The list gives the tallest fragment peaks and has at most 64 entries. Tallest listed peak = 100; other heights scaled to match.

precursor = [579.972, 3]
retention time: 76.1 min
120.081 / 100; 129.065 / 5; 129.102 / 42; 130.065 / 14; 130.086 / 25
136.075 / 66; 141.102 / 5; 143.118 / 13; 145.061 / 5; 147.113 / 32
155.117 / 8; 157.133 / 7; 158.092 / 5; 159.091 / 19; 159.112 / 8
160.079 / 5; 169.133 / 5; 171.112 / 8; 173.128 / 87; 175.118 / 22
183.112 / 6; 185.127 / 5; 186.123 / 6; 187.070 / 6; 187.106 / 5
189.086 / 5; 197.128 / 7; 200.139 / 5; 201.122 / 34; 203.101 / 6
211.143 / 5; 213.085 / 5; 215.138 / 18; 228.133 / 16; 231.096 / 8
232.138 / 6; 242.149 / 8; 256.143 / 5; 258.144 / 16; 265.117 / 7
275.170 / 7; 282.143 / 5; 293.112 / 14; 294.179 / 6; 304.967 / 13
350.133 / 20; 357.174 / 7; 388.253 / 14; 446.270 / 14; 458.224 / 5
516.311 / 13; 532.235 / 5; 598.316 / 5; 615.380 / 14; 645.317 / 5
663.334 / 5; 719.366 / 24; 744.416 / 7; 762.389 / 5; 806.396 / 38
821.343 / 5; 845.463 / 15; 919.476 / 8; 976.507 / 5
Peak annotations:
147.11,y1 +K
275.17,y2 +Q
388.25,y3 +I
516.31,y4 +Q
615.38,y5 +V
744.42,y6 +E
845.46,y7 +T
976.51,y8 +M
201.12,b2 +SL
663.33,b6
762.39,b7 +V
129.10,y1-H2O
130.09,y1-NH3
258.14,y2-NH3
183.11,b2-H2O
532.24,b5-H2O
645.32,b6-H2O
173.13,a2
350.13,int(YEG)
357.17,int(EVQ)
458.22,int(TEVQ)
136.08,Imm-Y
Proposed peptide: SLYEGLVMTEVQIQK
Conf.: firm, 99%
Elemental formula: C77H128N18O25S

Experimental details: The sample comes from Mus musculus. Recorded for this sample: material: male germ cells; fraction: fraction 2. Enzyme used for proteolysis: trypsin. The spectra come from Q Exactive HF, and fragmentation was by HCD.